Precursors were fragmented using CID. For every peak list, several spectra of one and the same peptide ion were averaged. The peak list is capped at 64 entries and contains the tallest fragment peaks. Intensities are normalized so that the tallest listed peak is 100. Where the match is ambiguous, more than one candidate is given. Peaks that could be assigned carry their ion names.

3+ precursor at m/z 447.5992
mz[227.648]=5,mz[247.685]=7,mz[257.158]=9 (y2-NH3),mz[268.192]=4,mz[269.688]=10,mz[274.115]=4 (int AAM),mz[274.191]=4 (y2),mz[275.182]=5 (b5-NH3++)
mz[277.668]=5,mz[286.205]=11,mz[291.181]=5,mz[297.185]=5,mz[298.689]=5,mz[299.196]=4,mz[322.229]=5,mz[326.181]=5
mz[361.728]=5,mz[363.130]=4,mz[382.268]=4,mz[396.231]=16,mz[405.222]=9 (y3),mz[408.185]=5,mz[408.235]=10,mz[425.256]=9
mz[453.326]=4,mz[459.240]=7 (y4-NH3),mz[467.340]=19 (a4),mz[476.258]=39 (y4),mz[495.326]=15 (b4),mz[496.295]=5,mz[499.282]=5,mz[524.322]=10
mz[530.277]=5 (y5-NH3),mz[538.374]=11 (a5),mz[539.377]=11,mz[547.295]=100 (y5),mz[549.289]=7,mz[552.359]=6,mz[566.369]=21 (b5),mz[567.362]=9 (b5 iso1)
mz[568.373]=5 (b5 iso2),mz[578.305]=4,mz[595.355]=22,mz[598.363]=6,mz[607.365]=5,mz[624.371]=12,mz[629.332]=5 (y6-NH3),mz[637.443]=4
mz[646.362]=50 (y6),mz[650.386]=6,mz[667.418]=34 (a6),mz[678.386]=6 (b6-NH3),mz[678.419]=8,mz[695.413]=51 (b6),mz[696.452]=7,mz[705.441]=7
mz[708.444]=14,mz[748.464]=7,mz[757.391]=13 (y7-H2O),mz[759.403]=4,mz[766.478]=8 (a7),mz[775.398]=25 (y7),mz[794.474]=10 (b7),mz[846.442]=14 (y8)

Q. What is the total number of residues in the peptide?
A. 12 amino acid residues.

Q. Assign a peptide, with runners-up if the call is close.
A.
1. RKPLAEVAAMVR - firm, 99%

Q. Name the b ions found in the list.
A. b4, b5, b6 and b7.

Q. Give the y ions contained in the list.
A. y2, y3, y4, y5, y6, y7 and y8.

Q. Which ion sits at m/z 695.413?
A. Peak m/z 695.413 -> b6: the first 6 residues (RKPLAE), charge 1+.